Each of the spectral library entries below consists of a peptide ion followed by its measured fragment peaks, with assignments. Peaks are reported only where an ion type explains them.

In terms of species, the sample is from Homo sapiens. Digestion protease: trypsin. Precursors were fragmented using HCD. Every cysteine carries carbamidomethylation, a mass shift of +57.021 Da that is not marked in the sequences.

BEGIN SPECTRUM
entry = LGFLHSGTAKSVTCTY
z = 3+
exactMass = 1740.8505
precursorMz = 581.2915
# Mass	height	Annotation
159.113	8	SV-CO internal
171.113	12	b(2)
182.082	100	y(1)
187.108	7	SV internal
234.091	8	TC-CO internal
262.086	18	TC internal
265.119	11	y(2)-H2O
283.130	43	y(2)
288.156	5	SVT internal
318.182	20	b(3)
455.242	7	GFLH internal
540.330	9	a(5)
541.298	8	b(11)-H2O^2
550.300	9	b(11)^2
568.324	17	b(5)
590.823	5	b(12)-H2O^2
599.829	7	b(12)^2
641.349	21	b(13)-H2O^2
650.358	18	b(13)^2
655.357	11	b(6)
712.375	9	b(7)
721.369	12	b(14)-H2O^2
730.372	13	b(14)^2
771.894	10	b(15)-H2O^2
772.390	10	b(15)-NH3^2
780.896	6	b(15)^2
813.428	11	b(8)
814.892	8	y(15)^2
815.396	9	y(15)^2 isotope
866.452	13	b(9)-H2O
884.462	33	b(9)
1012.552	13	b(10)
1198.654	5	b(12)
END SPECTRUM
Conf.: very high, 99%

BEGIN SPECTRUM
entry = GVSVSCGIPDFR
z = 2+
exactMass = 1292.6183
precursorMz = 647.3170
# Mass	height	Annotation
120.081	4	imm. F
129.103	20	a(2)
157.098	14	b(2)
159.113	13	VS-CO internal
175.119	5	y(1)
187.108	8	VS internal
226.119	22	b(3)-H2O
244.130	19	b(3)
248.071	4	SC internal
274.141	3	SVS internal
305.093	5	SCG internal
305.161	2	y(2)-NH3
315.204	4	a(4)
322.189	57	y(2)
325.189	12	b(4)-H2O
331.147	2	CGI internal
343.198	2	b(4)
412.220	2	b(5)-H2O
418.177	3	SCGI internal
430.231	2	b(5)
432.707	2	y(7)^2
437.217	3	y(3)
476.223	3	y(8)^2
517.245	7	y(4)-NH3
534.270	67	y(4)
638.312	2	precursor-H2O^2
704.377	33	y(6)
732.373	2	a(8)
742.361	3	b(8)-H2O
760.370	2	b(8)
864.408	32	y(7)
933.431	3	y(8)-H2O
951.439	100	y(8)
1050.509	11	y(9)
1137.540	21	y(10)
END SPECTRUM
Conf.: very high, 99%

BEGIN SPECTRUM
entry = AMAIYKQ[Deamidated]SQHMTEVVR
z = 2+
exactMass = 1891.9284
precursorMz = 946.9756
# Mass	height	Annotation
175.090	7	a(2)
175.119	23	y(1)
203.085	18	b(2)
274.123	70	b(3)
274.188	7	y(2)
292.166	24	YK internal
359.212	25	a(4)
373.257	15	y(3)
387.207	38	b(4)
502.301	8	y(4)
522.278	10	a(5)
550.271	15	b(5)
603.348	21	y(5)
672.345	27	y(11)^2
678.363	6	b(6)
734.390	26	y(6)
753.877	62	y(12)^2
789.400	11	b(7)-H2O
807.412	23	b(7)
810.418	30	y(13)^2
845.939	38	y(14)^2
871.449	50	y(7)
894.446	8	b(8)
911.464	12	y(15)^2
937.960	57	precursor-H2O^2
999.507	24	y(8)
1004.490	5	b(9)-H2O
1022.505	10	b(9)
1086.539	81	y(9)
1159.565	14	b(10)
1197.571	10	y(10)-H2O
1215.588	100	y(10)
1290.604	10	b(11)
1343.681	66	y(11)
1506.746	81	y(12)
1520.697	9	b(13)
1690.866	7	y(14)
1718.831	12	b(15)
END SPECTRUM
Conf.: very high, 99%

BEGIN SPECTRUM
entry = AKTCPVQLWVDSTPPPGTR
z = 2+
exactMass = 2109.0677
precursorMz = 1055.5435
# Mass	height	Annotation
175.119	33	y(1)
534.268	39	b(9)-NH3^2
624.349	100	y(6)
812.424	47	y(8)
927.459	31	y(9)
1026.528	56	y(10)
1046.530	46	precursor-H2O^2
1047.045	38	precursor-NH3^2
1212.602	69	y(11)
1325.679	34	y(12)
1453.750	43	y(13)
1486.737	35	b(13)
1487.745	35	b(13) isotope
1649.868	71	y(15)
END SPECTRUM
Conf.: very high, 99%

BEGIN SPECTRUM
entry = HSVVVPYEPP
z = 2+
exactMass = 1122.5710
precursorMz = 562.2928
# Mass	height	Annotation
110.072	4	imm. H
116.071	9	y(1)
136.076	4	imm. Y
213.124	100	y(2)
225.099	5	b(2)
261.124	2	PY internal
306.157	1	b(3)-H2O
310.183	2	b(6)^2
324.167	5	b(3)
390.168	5	PYE internal
395.242	2	a(4)
405.226	3	b(4)-H2O
423.237	16	b(4)
494.310	6	a(5)
504.295	6	b(5)-H2O
522.305	33	b(5)
602.290	1	y(5)
782.422	4	b(7)
883.471	3	a(8)
893.454	3	b(8)-H2O
911.465	16	b(8)
END SPECTRUM
Conf.: very high, 99%